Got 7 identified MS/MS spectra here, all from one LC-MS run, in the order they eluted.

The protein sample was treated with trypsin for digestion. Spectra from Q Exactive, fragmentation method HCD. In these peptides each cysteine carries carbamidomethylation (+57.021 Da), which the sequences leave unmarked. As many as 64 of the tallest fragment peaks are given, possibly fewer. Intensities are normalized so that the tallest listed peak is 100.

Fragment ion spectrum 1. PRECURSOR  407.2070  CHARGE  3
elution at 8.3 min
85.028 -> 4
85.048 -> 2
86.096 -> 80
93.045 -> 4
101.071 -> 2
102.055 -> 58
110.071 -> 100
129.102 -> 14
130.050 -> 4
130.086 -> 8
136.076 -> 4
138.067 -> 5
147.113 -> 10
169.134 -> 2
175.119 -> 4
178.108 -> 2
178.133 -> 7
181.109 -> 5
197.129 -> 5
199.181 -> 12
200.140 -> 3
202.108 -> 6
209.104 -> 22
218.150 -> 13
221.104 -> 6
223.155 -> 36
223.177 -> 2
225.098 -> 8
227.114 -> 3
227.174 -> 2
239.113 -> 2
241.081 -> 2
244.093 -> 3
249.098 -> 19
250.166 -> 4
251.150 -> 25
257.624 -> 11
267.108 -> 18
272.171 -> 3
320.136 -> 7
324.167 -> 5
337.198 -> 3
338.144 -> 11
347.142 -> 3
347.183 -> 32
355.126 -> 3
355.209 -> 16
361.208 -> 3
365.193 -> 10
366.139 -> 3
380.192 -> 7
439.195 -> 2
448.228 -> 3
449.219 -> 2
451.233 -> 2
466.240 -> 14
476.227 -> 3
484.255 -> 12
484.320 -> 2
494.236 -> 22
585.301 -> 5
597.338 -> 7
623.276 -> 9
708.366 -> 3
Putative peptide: HINEEIEHAK
Match confidence: confident
Other candidates: none close
Ion assignments: {"147.11": "y_1", "218.15": "y_2", "355.21": "y_3", "178.11": "y_3 2+", "484.26": "y_4", "597.34": "y_5", "251.15": "b_2", "365.19": "b_3", "494.24": "b_4", "623.28": "b_5", "129.10": "y_1-H2O", "130.09": "y_1-NH3", "200.14": "y_2-H2O", "466.24": "y_4-H2O", "708.37": "y_6-H2O", "347.18": "b_3-H2O", "476.23": "b_4-H2O", "223.16": "a_2", "337.20": "a_3", "181.11": "HA-CO internal", "209.10": "HA internal", "239.11": "EH-CO internal", "244.09": "NE internal", "249.10": "EH-H2O internal", "267.11": "EH internal", "320.14": "EHA-H2O internal", "338.14": "EHA internal", "380.19": "IEH internal", "451.23": "IEHA internal", "86.10": "immonium L/I", "102.06": "immonium E", "110.07": "immonium H"}

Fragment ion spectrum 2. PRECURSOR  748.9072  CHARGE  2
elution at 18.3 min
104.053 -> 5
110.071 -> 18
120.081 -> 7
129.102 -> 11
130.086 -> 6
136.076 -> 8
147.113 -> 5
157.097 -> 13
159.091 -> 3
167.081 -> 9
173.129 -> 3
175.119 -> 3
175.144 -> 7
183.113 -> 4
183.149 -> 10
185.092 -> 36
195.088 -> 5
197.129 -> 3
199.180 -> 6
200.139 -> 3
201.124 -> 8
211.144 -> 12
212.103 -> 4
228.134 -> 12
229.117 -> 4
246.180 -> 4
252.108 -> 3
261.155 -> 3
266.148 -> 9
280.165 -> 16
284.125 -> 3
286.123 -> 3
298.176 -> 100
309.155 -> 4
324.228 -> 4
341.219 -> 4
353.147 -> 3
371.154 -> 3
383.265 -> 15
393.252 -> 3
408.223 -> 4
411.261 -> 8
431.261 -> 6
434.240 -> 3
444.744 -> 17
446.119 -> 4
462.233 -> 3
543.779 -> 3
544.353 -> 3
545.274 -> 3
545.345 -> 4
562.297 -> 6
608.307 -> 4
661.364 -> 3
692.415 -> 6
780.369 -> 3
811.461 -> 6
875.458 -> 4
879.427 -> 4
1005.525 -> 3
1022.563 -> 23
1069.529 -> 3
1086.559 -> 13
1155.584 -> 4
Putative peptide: SPLIPNGPLM(+15.99)VTNK
Match confidence: confident
Other candidates: none close
Ion assignments: {"147.11": "y_1", "261.16": "y_2", "608.31": "y_5", "875.46": "y_8", "1086.56": "y_10", "543.78": "y_10 2+", "185.09": "b_2", "298.18": "b_3", "411.26": "b_4", "129.10": "y_1-H2O", "130.09": "y_1-NH3", "811.46": "y_8-CH4SO", "1022.56": "y_10-CH4SO", "1069.53": "y_10-NH3", "167.08": "b_2-H2O", "280.17": "b_3-H2O", "393.25": "b_4-H2O", "661.36": "b_7-H2O", "157.10": "a_2", "383.27": "a_4", "173.13": "VT-CO internal", "183.11": "VT-H2O internal", "183.15": "PL-CO internal", "201.12": "VT internal", "211.14": "PL internal", "212.10": "PN internal", "324.23": "PLI internal", "104.05": "immonium M"}

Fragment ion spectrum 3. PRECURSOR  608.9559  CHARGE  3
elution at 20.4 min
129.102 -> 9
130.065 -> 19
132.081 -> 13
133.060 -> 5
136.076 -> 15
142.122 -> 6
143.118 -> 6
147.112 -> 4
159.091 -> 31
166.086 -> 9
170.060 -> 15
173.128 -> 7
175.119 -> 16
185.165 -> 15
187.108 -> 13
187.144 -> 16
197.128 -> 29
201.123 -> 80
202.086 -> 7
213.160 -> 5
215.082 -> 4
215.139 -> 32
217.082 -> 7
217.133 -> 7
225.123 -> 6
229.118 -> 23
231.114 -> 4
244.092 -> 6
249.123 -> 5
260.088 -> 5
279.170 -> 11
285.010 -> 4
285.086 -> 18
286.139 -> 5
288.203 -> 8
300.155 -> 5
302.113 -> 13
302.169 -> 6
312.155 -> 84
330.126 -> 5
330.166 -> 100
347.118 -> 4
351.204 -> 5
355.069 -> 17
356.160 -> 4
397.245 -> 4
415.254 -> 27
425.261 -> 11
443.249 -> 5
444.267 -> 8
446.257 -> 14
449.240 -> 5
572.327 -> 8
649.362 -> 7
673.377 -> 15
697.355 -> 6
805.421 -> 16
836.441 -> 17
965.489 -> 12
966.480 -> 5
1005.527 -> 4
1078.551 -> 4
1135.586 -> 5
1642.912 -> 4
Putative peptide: WDVSSDGLEYTFHLR
Match confidence: confident
Other candidates: none close
Ion assignments: {"175.12": "y_1", "288.20": "y_2", "425.26": "y_3", "572.33": "y_4", "673.38": "y_5", "836.44": "y_6", "965.49": "y_7", "1135.59": "y_9", "302.11": "b_2", "136.08": "immonium Y", "159.09": "immonium W"}

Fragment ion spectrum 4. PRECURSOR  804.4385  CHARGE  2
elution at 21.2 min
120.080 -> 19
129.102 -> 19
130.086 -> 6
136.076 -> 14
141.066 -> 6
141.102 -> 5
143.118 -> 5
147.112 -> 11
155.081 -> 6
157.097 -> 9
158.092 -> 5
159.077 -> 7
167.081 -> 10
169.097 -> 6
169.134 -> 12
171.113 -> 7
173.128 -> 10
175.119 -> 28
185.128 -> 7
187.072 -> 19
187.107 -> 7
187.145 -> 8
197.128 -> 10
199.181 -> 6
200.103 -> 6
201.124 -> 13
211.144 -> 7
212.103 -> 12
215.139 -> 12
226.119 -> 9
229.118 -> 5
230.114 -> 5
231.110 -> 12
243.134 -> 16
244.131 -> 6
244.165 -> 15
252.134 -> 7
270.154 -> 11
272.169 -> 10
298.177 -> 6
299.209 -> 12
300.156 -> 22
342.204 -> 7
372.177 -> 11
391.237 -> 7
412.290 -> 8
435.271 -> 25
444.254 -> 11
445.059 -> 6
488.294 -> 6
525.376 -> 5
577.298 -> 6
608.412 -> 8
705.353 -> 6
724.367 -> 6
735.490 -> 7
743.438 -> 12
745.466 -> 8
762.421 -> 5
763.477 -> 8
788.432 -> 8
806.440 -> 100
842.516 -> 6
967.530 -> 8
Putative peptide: GELLEVFSVDKFPK
Match confidence: confident
Other candidates: none close
Ion assignments: {"147.11": "y_1", "244.17": "y_2", "391.24": "y_3", "967.53": "y_8", "187.07": "b_2", "300.16": "b_3", "788.43": "b_7", "129.10": "y_1-H2O", "130.09": "y_1-NH3", "159.08": "a_2", "120.08": "immonium F"}

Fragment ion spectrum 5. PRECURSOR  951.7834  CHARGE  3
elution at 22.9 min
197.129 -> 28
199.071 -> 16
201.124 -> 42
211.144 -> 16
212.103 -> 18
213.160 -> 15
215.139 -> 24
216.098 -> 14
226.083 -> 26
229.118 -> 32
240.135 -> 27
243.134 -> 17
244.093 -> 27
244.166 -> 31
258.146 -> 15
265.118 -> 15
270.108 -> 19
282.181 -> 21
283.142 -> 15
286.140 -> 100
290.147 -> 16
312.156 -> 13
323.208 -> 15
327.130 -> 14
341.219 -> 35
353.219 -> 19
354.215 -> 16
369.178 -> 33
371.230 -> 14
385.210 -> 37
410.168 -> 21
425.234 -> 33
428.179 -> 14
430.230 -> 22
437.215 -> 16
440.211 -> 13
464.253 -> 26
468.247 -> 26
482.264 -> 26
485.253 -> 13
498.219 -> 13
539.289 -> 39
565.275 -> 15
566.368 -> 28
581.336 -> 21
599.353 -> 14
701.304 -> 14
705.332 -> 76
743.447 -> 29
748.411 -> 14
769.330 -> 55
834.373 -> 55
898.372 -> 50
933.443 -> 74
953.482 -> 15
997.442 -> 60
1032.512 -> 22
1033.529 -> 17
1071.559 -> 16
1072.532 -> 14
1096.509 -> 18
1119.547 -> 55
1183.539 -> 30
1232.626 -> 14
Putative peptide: EGVITVEEGTGLENELSVVEGM(+15.99)QFDR
Match confidence: probable
Other candidates: none close
Ion assignments: {"290.15": "y_2", "437.22": "y_3", "565.28": "y_4", "283.14": "y_4 2+", "769.33": "y_6", "898.37": "y_7", "997.44": "y_8", "1096.51": "y_9", "1183.54": "y_10", "286.14": "b_3", "705.33": "y_6-CH4SO", "834.37": "y_7-CH4SO", "933.44": "y_8-CH4SO", "1032.51": "y_9-CH4SO", "1119.55": "y_10-CH4SO", "1232.63": "y_11-CH4SO", "482.26": "b_5-H2O", "581.34": "b_6-H2O", "258.15": "a_3", "216.10": "GTG internal", "371.23": "GVIT internal", "385.21": "VVEG internal"}

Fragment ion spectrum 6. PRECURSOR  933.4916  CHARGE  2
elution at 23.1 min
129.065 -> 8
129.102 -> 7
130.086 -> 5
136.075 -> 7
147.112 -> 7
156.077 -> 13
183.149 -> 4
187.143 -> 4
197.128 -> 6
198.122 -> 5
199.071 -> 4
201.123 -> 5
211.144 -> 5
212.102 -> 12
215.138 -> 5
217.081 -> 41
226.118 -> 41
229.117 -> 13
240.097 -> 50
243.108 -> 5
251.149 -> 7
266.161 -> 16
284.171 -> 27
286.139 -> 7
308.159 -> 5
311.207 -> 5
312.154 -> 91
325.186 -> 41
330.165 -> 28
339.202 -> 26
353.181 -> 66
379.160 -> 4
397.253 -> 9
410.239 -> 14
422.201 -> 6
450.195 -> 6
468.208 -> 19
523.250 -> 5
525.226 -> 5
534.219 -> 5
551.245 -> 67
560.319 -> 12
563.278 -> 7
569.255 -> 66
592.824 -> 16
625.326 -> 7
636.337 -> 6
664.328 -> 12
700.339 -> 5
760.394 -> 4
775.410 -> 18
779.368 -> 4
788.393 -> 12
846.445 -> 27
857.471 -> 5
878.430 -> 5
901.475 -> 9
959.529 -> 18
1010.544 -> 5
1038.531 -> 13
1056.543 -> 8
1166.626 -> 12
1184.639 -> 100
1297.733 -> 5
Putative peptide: (-17.03)-QQIDTLPQIASQYLHK
Match confidence: confident
Other candidates: none close
Ion assignments: {"147.11": "y_1", "284.17": "y_2", "397.25": "y_3", "560.32": "y_4", "775.41": "y_6", "846.45": "y_7", "959.53": "y_8", "1184.64": "y_10", "592.82": "y_10 2+", "1297.73": "y_11", "240.10": "b_2", "353.18": "b_3", "468.21": "b_4", "569.26": "b_5", "129.10": "y_1-H2O", "130.09": "y_1-NH3", "266.16": "y_2-H2O", "1166.63": "y_10-H2O", "450.20": "b_4-H2O", "551.25": "b_5-H2O", "664.33": "b_6-H2O", "212.10": "a_2", "325.19": "a_3", "183.15": "LP-CO internal", "187.14": "TL-CO internal", "197.13": "TL-H2O internal", "198.12": "PQ-CO internal", "199.07": "DT-H2O internal", "201.12": "ID-CO internal", "211.14": "LP internal", "215.14": "TL internal", "217.08": "DT internal", "226.12": "PQ internal", "229.12": "ID internal", "251.15": "LH internal", "312.15": "IDT-H2O internal", "330.17": "IDT internal", "339.20": "LPQ internal", "379.16": "SQY internal", "410.24": "PQIA internal", "625.33": "PQIASQ internal", "136.08": "immonium Y"}

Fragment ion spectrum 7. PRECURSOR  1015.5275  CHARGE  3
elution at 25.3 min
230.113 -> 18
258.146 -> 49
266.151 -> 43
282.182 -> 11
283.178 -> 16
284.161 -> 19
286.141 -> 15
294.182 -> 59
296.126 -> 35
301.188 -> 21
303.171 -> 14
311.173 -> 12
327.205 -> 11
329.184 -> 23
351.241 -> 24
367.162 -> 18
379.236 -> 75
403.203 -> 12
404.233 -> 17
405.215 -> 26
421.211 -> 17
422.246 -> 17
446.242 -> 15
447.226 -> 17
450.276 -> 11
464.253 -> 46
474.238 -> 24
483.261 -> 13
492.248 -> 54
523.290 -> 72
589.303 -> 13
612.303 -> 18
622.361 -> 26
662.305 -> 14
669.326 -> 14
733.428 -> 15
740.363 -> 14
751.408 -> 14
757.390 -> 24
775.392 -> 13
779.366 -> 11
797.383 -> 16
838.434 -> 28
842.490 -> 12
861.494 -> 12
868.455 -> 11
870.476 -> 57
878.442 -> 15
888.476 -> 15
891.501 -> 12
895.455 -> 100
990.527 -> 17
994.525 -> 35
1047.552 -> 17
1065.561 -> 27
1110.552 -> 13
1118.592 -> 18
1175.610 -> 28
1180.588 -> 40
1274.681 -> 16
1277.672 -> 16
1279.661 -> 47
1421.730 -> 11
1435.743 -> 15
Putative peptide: SGLYAPPALPSGLGAEGAGVVDAVGSEVTQFK
Match confidence: confident
Other candidates: none close
Ion assignments: {"294.18": "y_2", "422.25": "y_3", "523.29": "y_4", "622.36": "y_5", "751.41": "y_6", "838.43": "y_7", "895.46": "y_8", "994.53": "y_9", "1065.56": "y_10", "1180.59": "y_11", "1279.66": "y_12", "1435.74": "y_14", "258.15": "b_3", "421.21": "b_4", "492.25": "b_5", "589.30": "b_6", "757.39": "b_8", "870.48": "b_9", "404.23": "y_3-H2O", "405.22": "y_3-NH3", "303.17": "y_5-NH3 2+", "1047.55": "y_10-H2O", "403.20": "b_4-H2O", "474.24": "b_5-H2O", "464.25": "a_5", "230.11": "TQ internal", "266.15": "APP internal", "282.18": "PAL internal", "286.14": "VDA internal", "311.17": "VTQ-H2O internal", "327.21": "AGVV internal", "329.18": "VTQ internal", "379.24": "PPAL internal", "483.26": "PSGLGA internal"}